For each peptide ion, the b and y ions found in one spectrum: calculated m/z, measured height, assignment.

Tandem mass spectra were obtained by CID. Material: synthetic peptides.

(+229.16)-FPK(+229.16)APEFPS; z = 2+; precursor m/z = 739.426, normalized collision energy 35
638.379 (100) b7++, 564.845 (97) b6++, 1101.614 (60) y8,
377.239 (39) b1, 451.797 (26) b4++, 686.905 (24) b8++,
902.586 (24) b4, 551.311 (17) y8++, 1275.750 (14) b7,
350.171 (9) y3, 576.266 (9) y5, 1128.682 (9) b6,
831.549 (8) b3, 647.304 (4) y6, 500.323 (3) b5++,
1004.561 (2) y7

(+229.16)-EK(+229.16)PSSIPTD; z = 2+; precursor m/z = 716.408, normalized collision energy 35
550.839 (100) b6++, 1100.672 (68) b6, 494.297 (52) b5++,
649.890 (44) b8++, 332.145 (26) y3, 537.306 (17) y8++,
450.781 (15) b4++, 599.366 (14) b7++, 987.588 (11) b5,
1073.604 (10) y8, 359.213 (9) b1, 900.555 (7) b4,
619.293 (6) y6, 235.092 (3) y2, 532.261 (3) y5,
445.229 (1) y4, 813.523 (1) b3

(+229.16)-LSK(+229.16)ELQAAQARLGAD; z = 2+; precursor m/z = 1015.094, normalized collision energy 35
948.575 (100) b14++, 714.435 (83) b9++, 828.004 (57) b11++,
916.587 (42) b4, 843.970 (38) y14++, 1113.601 (34) y11,
1157.729 (29) b6, 801.421 (27) y8, 872.458 (25) y9,
749.953 (22) b10++, 787.544 (17) b3, 884.546 (17) b12++,
1228.767 (17) b7, 913.057 (14) b13++, 1242.644 (13) y12,
1299.804 (13) b8, 650.405 (12) b8++, 800.454 (12) y13++,
1029.671 (12) b5, 1686.934 (12) y14, 602.326 (10) y6,
1000.517 (10) y10, 1427.862 (10) b9, 343.254 (8) b1,
730.384 (8) y7, 1498.899 (6) b10, 531.289 (5) y5,
614.887 (5) b7++, 1599.902 (4) y13, 430.286 (3) b2,
500.762 (3) y10++, 557.304 (3) y11++

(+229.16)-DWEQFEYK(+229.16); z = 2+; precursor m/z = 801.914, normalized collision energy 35
539.339 (100) y2, 660.319 (97) b3, 1064.489 (90) b6,
1258.631 (72) y7, 943.509 (69) y5, 345.197 (68) b1,
376.276 (55) y1, 815.450 (53) y4, 668.382 (50) y3,
788.378 (46) b4, 935.446 (39) b5, 1072.551 (39) y6,
1227.552 (37) b7, 531.276 (29) b2, 472.258 (4) y5++,
629.819 (3) y7++, 408.229 (1) y4++

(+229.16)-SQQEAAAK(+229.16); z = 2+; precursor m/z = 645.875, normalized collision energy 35
589.387 (100) y4, 376.276 (72) y1, 844.436 (67) b6,
573.319 (63) b3, 702.362 (61) b4, 718.430 (58) y5,
518.350 (54) y3, 447.313 (48) y2, 915.473 (47) b7,
445.261 (41) b2, 846.488 (40) y6, 773.399 (39) b5,
974.547 (25) y7, 317.202 (15) b1, 359.718 (8) y5++,
423.748 (2) y6++

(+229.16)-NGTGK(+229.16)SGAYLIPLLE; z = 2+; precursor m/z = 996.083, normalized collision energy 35
760.945 (100) b11++, 704.403 (75) b10++, 866.014 (51) b13++,
1520.884 (50) b11, 647.861 (49) b9++, 922.556 (33) b14++,
471.281 (21) y4, 809.472 (10) b12++, 1407.800 (10) b10,
566.330 (7) b8++, 1294.716 (5) b9, 1131.652 (4) b8,
584.365 (3) y5, 860.513 (3) y7, 916.562 (3) b5,
502.282 (2) b3, 931.550 (2) y8, 530.811 (1) b7++,
1060.615 (1) b7

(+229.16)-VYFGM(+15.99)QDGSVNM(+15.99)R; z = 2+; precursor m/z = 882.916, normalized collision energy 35
679.319 (100) y6, 1086.513 (100) b7, 1436.593 (17) y12

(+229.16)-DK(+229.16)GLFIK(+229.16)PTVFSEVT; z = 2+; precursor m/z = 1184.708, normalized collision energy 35
1075.645 (100) b13++, 1125.179 (44) b14++, 745.489 (31) b7++,
967.608 (25) b11++, 1012.613 (23) y14++, 1489.971 (19) b7,
1011.124 (15) b12++, 1132.713 (14) b6, 844.539 (13) b9++,
894.074 (13) b10++, 1236.704 (11) y9, 1019.629 (10) b5,
872.561 (7) b4, 879.446 (4) y8, 1496.856 (4) y11,
702.455 (3) b2, 759.477 (3) b3, 1349.788 (3) y10,
345.197 (1) b1, 618.855 (1) y9++, 794.016 (1) b8++,
1666.962 (1) y13

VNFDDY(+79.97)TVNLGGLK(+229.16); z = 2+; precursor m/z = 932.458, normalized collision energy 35
603.403 (100) y4, 830.530 (66) y6, 376.276 (50) y1,
716.487 (35) y5, 1261.514 (29) b10, 1030.646 (22) y8,
1034.387 (21) b8, 546.381 (20) y3, 1488.641 (19) b13,
489.360 (18) y2, 825.903 (15) y12++, 834.271 (14) b6,
882.924 (13) y13++, 1148.430 (12) b9, 1273.675 (9) y9,
1318.535 (8) b11, 591.241 (7) b5, 1388.702 (7) y10,
1503.729 (6) y11, 476.214 (5) b4, 1375.557 (5) b12,
361.187 (2) b3, 515.827 (2) y8++, 637.341 (2) y9++,
752.368 (2) y11++, 935.318 (1) b7

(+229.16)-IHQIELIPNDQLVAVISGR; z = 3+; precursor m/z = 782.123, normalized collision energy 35
482.295 (100) b6++, 634.852 (82) y12++, 1268.696 (47) y12,
425.753 (41) b5++, 538.837 (36) b7++, 1076.667 (32) b7,
957.057 (14) b15++, 701.430 (9) y7, 602.362 (8) y6,
872.004 (7) b13++, 361.232 (6) b4++, 432.257 (6) y4,
907.522 (6) b14++, 304.690 (5) b3++, 822.470 (5) b12++,
691.394 (4) y13++, 814.515 (4) y8, 1013.599 (4) b16++,
1057.600 (4) y10, 319.172 (3) y3, 480.313 (3) b2,
531.325 (3) y5, 608.372 (3) b3, 701.898 (3) b10++,
765.927 (3) b11++, 942.573 (3) y9, 963.582 (3) b6,
721.456 (2) b4, 747.936 (2) y14++, 850.498 (2) b5,
1171.643 (2) y11, 587.363 (1) b8++, 1381.780 (1) y13

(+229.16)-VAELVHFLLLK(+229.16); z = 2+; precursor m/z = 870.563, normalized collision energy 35
741.471 (100) b5, 642.402 (94) b4, 999.655 (80) y6,
715.528 (79) y4, 602.444 (59) y3, 376.276 (53) y1,
529.318 (45) b3, 1025.598 (40) b7, 862.596 (38) y5,
878.530 (36) b6, 513.303 (33) b7++, 489.360 (29) y2,
1138.682 (28) b8, 1411.887 (26) y10, 1251.766 (23) b9,
1098.724 (21) y7, 1364.850 (18) b10, 400.276 (17) b2,
439.768 (15) b6++, 1211.808 (15) y8, 329.239 (14) b1,
1340.850 (13) y9, 706.447 (12) y10++, 626.387 (10) b9++,
606.408 (7) y8++, 500.331 (5) y6++, 549.865 (3) y7++